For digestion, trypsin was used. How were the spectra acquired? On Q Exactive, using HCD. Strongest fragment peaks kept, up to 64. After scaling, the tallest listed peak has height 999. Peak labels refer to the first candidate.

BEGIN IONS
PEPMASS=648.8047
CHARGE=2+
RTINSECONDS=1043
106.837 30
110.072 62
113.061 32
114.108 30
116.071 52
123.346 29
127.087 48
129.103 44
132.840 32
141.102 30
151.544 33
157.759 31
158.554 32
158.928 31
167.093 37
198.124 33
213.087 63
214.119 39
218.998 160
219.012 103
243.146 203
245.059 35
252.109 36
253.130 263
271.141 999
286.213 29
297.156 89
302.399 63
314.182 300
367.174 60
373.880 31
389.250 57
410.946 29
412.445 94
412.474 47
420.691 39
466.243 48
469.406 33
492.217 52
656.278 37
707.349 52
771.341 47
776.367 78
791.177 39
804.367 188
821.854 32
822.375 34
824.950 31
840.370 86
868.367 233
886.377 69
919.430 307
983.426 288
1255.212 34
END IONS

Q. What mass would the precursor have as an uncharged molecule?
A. 1295.595 Da, the result of (m/z minus 1.00728) times 2.

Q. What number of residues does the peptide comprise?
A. 12 amino acid residues.

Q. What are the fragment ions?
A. 110.072 -> imm H | 116.071 -> y1+ | 214.119 -> int(VGG) | 252.109 -> int(GGH) | 253.130 -> y2+ | 297.156 -> b2-NH3+ | 314.182 -> b2+ | 367.174 -> y4+ | 466.243 -> y5+ | 492.217 -> y10++ | 707.349 -> y8-CH4SO+ | 771.341 -> y8+ | 822.375 -> y9-CH4SO+ | 868.367 -> y9-H2O+ | 886.377 -> y9+ | 919.430 -> y10-CH4SO+ | 983.426 -> y10+

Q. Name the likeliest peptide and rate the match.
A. AK(gg)PDASM(ox)VGGHP
Confidence: 99%

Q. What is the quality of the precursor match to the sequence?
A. The expected m/z is 648.8037, making the error +1.6 ppm.

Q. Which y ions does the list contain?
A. y1, y2, y4, y5, y8, y9 and y10.